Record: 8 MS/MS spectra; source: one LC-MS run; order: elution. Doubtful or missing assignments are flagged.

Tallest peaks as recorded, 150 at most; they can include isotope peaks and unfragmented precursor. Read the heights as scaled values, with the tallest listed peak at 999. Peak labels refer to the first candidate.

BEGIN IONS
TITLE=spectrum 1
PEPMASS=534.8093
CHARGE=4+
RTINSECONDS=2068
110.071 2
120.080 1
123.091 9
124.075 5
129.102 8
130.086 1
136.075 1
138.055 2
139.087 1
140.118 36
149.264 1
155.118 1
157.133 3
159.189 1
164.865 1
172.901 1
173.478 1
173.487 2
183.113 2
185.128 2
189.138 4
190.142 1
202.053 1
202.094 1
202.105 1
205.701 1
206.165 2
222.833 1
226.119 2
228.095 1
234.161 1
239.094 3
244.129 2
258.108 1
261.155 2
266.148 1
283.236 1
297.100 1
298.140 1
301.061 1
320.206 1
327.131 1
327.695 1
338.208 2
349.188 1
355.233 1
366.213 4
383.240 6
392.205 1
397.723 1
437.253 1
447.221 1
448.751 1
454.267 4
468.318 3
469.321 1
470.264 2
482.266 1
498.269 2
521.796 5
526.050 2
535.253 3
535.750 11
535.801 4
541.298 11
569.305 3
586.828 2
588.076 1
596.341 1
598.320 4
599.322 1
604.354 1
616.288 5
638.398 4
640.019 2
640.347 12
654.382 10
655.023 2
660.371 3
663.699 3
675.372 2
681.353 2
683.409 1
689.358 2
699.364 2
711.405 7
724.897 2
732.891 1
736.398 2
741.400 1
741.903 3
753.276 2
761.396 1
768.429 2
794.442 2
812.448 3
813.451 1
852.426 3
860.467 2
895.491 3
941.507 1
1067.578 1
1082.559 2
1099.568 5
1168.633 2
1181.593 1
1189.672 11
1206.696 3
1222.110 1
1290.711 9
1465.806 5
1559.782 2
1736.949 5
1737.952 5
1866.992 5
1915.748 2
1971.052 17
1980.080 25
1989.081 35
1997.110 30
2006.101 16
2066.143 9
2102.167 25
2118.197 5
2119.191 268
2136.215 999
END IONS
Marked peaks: nothing assigned
What it could be: no confident match

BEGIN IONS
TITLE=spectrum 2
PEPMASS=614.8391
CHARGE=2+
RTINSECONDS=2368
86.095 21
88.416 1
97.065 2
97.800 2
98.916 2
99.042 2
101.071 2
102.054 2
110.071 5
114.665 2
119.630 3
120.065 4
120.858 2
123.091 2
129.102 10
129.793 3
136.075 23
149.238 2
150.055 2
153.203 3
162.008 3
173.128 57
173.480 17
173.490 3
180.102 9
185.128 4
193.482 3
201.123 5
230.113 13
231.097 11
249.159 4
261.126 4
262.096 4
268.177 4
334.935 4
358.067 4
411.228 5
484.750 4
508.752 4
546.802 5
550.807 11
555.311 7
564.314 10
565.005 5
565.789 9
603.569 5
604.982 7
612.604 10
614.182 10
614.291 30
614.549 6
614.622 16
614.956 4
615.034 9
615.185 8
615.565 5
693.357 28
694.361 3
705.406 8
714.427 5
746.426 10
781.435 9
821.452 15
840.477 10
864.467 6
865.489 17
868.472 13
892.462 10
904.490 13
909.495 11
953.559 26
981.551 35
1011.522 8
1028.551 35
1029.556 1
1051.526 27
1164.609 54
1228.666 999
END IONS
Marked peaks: y1 (120.065); y7 (865.489); y8 (1028.551); b2 (201.123); b6 (705.406); b7 (868.472); b8 (981.551); b9++ (555.311); y1-H2O (102.054); y2-H2O (230.113); y2-NH3 (231.097); y8-NH3 (1011.522); b9-NH3++ (546.802); a2 (173.128); a7 (840.477); a8 (953.559); precursor (1228.666); imm(L/I) (86.095); imm(Q) (101.071); imm(Y) (136.075); y8 M+1 (1029.556)
What it could be:
  SLYGRKYIQT (0.90)

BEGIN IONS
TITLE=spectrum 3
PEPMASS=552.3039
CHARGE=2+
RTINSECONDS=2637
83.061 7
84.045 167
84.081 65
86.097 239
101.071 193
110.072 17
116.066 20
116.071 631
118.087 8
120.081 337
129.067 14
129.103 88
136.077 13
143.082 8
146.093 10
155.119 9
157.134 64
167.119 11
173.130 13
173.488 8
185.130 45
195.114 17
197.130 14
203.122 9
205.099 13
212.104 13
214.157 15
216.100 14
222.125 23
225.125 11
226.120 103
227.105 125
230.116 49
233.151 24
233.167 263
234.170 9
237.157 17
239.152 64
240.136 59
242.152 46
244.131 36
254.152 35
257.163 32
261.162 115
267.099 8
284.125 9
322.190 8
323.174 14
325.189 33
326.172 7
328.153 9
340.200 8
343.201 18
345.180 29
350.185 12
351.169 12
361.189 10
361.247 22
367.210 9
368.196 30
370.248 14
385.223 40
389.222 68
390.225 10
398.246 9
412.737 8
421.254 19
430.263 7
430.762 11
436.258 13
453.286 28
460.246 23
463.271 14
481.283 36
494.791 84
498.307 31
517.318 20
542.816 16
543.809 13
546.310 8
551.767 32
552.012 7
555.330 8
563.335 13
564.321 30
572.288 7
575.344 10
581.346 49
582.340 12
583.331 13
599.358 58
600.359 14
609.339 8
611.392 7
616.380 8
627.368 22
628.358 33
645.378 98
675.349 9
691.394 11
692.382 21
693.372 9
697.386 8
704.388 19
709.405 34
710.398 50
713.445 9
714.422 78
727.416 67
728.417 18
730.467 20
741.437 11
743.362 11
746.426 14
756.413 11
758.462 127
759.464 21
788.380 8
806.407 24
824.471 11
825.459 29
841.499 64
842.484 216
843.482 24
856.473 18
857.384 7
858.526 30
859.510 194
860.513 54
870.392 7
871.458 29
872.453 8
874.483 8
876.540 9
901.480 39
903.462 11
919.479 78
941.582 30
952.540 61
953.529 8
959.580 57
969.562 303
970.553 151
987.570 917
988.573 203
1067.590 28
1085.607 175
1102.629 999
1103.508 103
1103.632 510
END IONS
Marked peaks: y2 (233.151); y3 (361.247); y5 (575.344); y6 (704.388); y8 (919.479); y8++ (460.246); b2 (185.130); b7 (743.362); b8 (871.458); b2-H2O (167.119); b3-H2O (254.152); a2 (157.134); imm(E-H2O) (84.045); imm(K-NH3) (84.081); imm(L/I) (86.097); imm(Q) (101.071)
What it could be:
  ALSQEDVKTL (0.25)
Another precursor seems to contribute: FLQKQLTQP, charge 2, m/z 551.82; its peaks: y1 (116.071); y2 (244.131); b2 (261.162); y3 (345.180); b3 (389.222); b4 (517.318); b5 (645.378); y6 (714.422); b6 (758.462); y7 (842.484); b7 (859.510); b8 (987.570)

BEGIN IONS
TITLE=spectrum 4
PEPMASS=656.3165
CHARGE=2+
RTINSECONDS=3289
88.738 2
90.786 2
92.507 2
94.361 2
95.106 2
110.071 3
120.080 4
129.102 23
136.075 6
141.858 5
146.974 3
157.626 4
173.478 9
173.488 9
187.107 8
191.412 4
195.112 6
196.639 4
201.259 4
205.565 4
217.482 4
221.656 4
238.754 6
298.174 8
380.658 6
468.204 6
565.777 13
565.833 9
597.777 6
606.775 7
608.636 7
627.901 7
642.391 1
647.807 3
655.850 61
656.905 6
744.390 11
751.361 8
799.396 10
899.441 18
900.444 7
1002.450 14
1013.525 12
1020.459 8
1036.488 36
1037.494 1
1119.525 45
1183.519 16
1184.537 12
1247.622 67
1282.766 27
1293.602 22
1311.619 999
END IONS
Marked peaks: nothing assigned
What it could be: unassigned

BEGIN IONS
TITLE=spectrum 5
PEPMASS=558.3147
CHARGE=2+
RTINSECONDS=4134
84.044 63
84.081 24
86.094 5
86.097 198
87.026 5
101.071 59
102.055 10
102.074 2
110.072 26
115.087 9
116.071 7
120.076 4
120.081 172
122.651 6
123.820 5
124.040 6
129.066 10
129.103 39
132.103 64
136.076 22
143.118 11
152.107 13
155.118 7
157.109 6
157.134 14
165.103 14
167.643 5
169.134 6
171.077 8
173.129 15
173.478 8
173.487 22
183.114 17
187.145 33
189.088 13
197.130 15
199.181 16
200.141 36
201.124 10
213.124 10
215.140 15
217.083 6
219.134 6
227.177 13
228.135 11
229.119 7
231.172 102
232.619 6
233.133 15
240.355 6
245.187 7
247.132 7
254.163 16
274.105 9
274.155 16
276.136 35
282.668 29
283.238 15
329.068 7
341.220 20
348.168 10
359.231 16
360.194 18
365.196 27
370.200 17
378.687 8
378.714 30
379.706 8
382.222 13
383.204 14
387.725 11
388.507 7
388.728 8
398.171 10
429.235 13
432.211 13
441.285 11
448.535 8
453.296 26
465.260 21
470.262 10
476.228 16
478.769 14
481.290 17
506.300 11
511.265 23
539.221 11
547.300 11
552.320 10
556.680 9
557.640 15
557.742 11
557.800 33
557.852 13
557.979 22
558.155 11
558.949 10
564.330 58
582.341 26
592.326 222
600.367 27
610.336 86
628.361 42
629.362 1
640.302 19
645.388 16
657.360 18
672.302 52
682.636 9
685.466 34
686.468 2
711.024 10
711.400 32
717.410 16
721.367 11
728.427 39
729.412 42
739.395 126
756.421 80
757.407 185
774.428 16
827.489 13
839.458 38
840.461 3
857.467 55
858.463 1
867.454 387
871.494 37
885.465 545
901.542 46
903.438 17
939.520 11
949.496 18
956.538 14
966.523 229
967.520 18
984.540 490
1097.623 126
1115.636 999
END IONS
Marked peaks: y1 (132.103); y2 (231.172); y3 (359.231); y4 (506.300); b3 (383.204); b4 (511.265); b5 (610.336); b6 (757.407); b7 (885.465); b8 (984.540); y3-H2O (341.220); b3-H2O (365.196); b4-H2O++ (247.132); b5-H2O (592.326); b6-H2O (739.395); b6-H2O++ (370.200); b7-H2O (867.454); b8-H2O (966.523); a1 (102.055); a5 (582.341); a6 (729.412); a7 (857.467); a8 (956.538); internal-QV-CO (200.141); internal-QV (228.135); internal-PR (254.163); internal-FQ (276.136); internal-PRQ (382.222); internal-PRQV (481.290); internal-PRQVF (628.361); internal-PRQVFQ (756.421); imm(E-H2O) (84.044); imm(L/I) (86.097); imm(Q) (101.071); imm(F) (120.081); imm(Q) M+1 (102.074); internal-PRQVF M+1 (629.362); b8-H2O M+1 (967.520)
What it could be:
  EPRQVFQVL (0.95)

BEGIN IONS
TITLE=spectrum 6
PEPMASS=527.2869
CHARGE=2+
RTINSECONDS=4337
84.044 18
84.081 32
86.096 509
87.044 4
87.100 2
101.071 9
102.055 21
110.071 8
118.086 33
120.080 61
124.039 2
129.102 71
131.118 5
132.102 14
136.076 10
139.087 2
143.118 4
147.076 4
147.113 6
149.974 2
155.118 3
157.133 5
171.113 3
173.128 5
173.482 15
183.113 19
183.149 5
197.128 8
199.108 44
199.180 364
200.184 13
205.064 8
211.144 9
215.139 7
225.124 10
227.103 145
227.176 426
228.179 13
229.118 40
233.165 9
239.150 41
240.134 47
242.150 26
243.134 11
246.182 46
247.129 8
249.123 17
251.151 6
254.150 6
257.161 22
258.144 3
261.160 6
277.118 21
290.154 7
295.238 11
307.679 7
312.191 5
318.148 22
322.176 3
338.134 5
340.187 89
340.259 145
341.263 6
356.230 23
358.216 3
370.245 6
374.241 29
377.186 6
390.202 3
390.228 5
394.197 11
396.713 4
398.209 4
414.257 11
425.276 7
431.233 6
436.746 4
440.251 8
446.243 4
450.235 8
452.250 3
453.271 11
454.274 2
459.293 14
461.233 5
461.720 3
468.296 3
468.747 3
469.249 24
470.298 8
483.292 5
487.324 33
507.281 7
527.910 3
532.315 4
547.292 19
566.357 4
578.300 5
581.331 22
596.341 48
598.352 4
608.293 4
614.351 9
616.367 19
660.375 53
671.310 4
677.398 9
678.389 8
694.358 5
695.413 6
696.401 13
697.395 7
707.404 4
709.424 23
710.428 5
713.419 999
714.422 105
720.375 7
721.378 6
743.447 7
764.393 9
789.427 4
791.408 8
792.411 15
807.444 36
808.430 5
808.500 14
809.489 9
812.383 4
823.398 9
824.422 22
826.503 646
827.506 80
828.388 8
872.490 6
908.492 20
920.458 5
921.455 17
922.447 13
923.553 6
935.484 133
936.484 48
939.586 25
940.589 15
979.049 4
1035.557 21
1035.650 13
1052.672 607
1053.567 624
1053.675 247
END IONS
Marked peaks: y1 (118.086); y2 (247.129); y3 (394.197); y4 (507.281); y7 (824.422); b3 (377.186); b5 (547.292); b6 (660.375); b7 (807.444); b8++ (468.747); y2-H2O (229.118); y8-NH3 (935.484); b5-CH4SO (483.292); b6-NH3++ (322.176); b7-CH4SO (743.447); b7-H2O (789.427); b8-CH4SO (872.490); precursor (1053.567); imm(E-H2O) (84.044); imm(K-NH3) (84.081); imm(L/I) (86.096); imm(E) (102.055); imm(F) (120.080); imm(L/I) M+1 (87.100); y8-NH3 M+1 (936.484)
What it could be:
  TKM(+15.99)GLIFEV (0.75)
Another precursor seems to contribute: IIIPEIQKV, charge 2, m/z 526.84; its peaks: b2 (227.176); y2 (246.182); b3 (340.259); y3 (374.241); y4 (487.324); b5 (566.357); y5 (616.367); y6 (713.419); y7 (826.503); y8 (939.586)

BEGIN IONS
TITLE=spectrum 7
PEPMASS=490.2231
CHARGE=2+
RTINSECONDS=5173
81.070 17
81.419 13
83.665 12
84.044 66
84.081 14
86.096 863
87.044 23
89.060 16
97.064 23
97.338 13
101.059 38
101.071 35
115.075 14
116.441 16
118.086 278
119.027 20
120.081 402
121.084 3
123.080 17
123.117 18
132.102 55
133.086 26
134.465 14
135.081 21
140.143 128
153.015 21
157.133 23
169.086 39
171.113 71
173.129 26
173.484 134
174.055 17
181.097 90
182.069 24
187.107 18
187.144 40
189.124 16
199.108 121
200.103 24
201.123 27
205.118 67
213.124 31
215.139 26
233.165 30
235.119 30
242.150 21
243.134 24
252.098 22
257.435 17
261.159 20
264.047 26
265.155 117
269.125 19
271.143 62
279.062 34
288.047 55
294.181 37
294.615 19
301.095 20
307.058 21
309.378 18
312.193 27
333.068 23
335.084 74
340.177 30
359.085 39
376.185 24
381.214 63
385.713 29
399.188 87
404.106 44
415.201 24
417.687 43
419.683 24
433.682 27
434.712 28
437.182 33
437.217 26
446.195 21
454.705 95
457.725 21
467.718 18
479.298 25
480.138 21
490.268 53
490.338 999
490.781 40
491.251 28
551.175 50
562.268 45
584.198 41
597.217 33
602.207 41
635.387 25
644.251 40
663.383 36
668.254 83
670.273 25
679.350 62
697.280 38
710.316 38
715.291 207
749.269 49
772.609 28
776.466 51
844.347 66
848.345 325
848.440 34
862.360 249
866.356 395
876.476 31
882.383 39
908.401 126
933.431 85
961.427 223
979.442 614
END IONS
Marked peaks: nothing assigned
What it could be: not identified

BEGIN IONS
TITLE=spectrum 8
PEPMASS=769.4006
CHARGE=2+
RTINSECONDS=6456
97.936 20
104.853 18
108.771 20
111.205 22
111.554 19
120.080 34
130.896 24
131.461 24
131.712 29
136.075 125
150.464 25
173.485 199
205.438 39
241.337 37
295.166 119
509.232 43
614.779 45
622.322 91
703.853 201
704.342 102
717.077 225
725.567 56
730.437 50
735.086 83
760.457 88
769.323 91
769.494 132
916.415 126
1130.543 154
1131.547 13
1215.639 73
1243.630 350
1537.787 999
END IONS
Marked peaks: y2 (295.166); b6 (704.342); b8 (916.415); b9++ (509.232); b10 (1130.543); b11 (1243.630); b11++ (622.322); b12++ (703.853); a11 (1215.639); precursor (1537.787); imm(F) (120.080); imm(Y) (136.075); b10 M+1 (1131.547)
What it could be:
  GIFDRDPDTLLYL (0.95)

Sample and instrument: Organism of origin: Homo sapiens. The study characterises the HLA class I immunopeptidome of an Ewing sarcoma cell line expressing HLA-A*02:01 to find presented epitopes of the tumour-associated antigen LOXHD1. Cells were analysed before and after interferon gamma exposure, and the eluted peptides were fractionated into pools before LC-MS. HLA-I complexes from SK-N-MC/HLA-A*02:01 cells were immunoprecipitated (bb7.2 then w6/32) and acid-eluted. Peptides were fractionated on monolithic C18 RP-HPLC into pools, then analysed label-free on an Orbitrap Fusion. Digestion protocol: none (no protease). Instrument = Orbitrap Fusion.